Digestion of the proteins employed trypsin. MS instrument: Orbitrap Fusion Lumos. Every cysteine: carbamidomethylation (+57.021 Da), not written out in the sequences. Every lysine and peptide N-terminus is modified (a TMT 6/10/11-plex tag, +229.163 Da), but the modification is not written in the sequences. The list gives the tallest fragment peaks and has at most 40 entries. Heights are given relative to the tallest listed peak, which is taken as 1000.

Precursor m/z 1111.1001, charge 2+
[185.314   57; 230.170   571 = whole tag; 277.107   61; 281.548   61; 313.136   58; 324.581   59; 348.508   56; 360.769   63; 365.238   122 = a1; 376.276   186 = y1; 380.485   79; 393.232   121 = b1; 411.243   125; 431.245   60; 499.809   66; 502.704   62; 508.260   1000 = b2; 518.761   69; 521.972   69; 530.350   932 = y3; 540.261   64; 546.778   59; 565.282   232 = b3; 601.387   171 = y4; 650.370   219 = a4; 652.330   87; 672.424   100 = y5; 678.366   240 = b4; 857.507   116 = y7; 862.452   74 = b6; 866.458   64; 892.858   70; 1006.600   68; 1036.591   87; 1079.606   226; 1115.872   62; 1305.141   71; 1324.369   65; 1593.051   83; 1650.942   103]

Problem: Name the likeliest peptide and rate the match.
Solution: YN[Deamidated]GLPSM[Oxidation]EILGQAAPGK, confident